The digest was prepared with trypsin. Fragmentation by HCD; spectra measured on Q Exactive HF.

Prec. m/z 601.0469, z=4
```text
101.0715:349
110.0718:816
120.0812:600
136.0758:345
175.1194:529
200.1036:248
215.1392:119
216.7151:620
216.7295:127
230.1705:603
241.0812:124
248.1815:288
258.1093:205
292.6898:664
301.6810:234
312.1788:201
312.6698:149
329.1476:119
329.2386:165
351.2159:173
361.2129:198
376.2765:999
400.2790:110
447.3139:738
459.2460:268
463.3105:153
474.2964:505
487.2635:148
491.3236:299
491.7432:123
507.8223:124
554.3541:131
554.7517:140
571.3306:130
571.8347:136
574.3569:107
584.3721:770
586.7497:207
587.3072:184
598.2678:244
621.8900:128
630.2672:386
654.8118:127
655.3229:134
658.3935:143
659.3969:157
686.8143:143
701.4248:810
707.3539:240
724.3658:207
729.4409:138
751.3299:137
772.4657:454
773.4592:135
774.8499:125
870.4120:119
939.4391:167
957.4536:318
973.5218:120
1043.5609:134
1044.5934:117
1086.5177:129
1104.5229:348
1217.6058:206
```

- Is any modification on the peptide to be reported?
  Yes, it has a TMT 6/10/11-plex tag on the N-terminus and oxidation on M13.

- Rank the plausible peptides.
  [+229.1629]-MLQVAQELSGEDM[+15.9949]HQFHR, very strong

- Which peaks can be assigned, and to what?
  y1	175.1194
y2	312.1788
y3	459.2460
y4	587.3072
y5	724.3658
y9^2	586.7497
y10^2	630.2672
y11^2	686.8143
y12^2	751.3299
b1	361.2129
b2	474.2964
b4	701.4248
b5	772.4657
y9-64^2	554.7517
y10-64^2	598.2678
y11-64^2	654.8118
a3	574.3569
int(AQE)	329.1476
imm(Q)	101.0715
imm(H)	110.0718
imm(F)	120.0812
tag ion	230.1705

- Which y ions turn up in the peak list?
  y1, y2, y3, y4, y5, y9, y10, y11 and y12.

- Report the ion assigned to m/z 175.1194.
  You are looking at y1 at m/z 175.1194, which corresponds to the last residue (R), charge 1+.

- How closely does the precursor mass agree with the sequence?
  Error in ppm: +2.8 (calculated m/z 601.0452).